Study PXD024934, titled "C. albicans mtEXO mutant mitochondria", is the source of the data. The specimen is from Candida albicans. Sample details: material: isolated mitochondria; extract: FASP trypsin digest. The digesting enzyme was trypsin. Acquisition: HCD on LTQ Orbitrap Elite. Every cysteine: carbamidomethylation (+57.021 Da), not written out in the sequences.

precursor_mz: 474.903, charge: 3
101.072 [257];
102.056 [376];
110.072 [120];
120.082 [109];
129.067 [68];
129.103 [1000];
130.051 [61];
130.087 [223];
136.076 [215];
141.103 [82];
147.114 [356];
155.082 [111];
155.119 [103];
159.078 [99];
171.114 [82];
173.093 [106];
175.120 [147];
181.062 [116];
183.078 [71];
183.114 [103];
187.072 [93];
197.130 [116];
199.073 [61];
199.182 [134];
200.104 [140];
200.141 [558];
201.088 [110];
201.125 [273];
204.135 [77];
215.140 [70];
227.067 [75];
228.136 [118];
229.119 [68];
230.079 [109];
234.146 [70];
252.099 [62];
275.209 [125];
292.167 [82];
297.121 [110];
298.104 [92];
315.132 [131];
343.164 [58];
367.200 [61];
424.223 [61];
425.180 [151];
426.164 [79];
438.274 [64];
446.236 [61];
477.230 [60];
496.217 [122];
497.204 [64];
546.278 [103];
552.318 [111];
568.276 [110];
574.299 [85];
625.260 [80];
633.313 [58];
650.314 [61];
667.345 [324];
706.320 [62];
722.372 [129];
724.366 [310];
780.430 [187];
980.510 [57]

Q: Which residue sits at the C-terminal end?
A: Lysine, symbol K.

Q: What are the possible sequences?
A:
1) QDAQAEIDNYKK | 0.99

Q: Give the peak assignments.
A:
  129.103 y1-H2O+
  102.056 immonium E
  147.114 y1+
  667.345 y5+
  101.072 a1+
  130.087 y1-NH3+
  136.076 immonium Y
  780.430 y6+
  425.180 b4-H2O+
  315.132 b3+
  275.209 y2+
  496.217 b5-H2O+
  552.318 y4+
  297.121 b3-H2O+
  546.278 y9-NH3++
  298.104 b3-NH3+
  625.260 b6-H2O+
  426.164 b4-NH3+
  227.067 b2-NH3+
  497.204 b5-NH3+
  438.274 y3+
  446.236 y7-H2O++
  650.314 y5-NH3+
  343.164 int IDN
  980.510 y8+

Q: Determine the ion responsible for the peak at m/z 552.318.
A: The signal at m/z 552.318 is annotated y4+: the last 4 residues (NYKK), charge 1+.

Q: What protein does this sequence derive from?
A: V-type proton ATPase subunit G (VMA10, Q59U85), residues 35 to 46.

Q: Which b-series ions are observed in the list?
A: b3.